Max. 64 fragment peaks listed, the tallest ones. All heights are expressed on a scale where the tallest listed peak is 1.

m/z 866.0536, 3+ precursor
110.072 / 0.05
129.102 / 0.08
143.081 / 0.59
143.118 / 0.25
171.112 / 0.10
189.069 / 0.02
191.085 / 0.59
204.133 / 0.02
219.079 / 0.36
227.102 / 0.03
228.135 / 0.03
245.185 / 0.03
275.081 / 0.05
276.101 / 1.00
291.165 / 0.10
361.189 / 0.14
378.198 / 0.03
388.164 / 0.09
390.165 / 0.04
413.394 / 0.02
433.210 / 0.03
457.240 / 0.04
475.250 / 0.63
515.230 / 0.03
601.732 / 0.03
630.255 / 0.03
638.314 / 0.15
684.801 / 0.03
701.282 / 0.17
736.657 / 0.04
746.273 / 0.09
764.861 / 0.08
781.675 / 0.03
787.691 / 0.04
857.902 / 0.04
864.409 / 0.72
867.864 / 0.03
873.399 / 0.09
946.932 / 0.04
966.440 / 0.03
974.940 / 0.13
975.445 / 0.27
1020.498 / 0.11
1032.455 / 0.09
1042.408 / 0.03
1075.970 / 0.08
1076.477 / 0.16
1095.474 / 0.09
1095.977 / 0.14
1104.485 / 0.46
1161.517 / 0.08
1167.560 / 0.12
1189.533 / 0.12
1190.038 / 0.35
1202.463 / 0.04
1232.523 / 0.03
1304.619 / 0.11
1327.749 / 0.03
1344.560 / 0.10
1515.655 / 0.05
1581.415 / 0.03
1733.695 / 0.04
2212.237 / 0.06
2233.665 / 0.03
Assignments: 204.133 (y2) | 291.165 (y3) | 378.198 (y4) | 475.250 (y5) | 638.314 (y6) | 864.409 (y8) | 1020.498 (y10) | 1167.560 (y11) | 1304.619 (y12) | 764.861 (y14^2) | 974.940 (y18^2) | 1032.455 (y19^2) | 1075.970 (y20^2) | 1104.485 (y21^2) | 1189.533 (y23^2) | 219.079 (b2) | 276.101 (b3) | 129.102 (y1-H2O) | 457.240 (y5-H2O) | 1095.474 (y21-H2O^2) | 1095.977 (y21-NH3^2) | 515.230 (b6-H2O) | 630.255 (b7-H2O) | 191.085 (a2) | 143.118 (GL-CO internal) | 171.112 (GL internal) | 189.069 (MG internal) | 227.102 (PE internal) | 228.135 (GLG internal) | 390.165 (PEY internal) | 110.072 (immonium H) | 975.445 (y18^2 13C) | 1076.477 (y20^2 13C) | 1190.038 (y23^2 13C)
Ranking: {"SMGLGSDGFTDSHHFGVPEYPSSGK": 0.99}
Calculated monoisotopic mass: 2595.1336 Da
Error: +2.1 ppm
Share of listed intensity explained: 76%
Bond coverage: 16 of 24
Precursor neutral mass: 2595.139 Da
Peptide ends: one end was not made by the enzyme

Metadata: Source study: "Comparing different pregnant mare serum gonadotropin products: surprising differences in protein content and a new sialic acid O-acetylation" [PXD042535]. This sample is of Equus caballus origin. Conditions of this sample: material: pregnant mare serum gonadotropin product; product: company D. The peptides come from proteins digested with trypsin. The mass spectrometer was Q Exactive.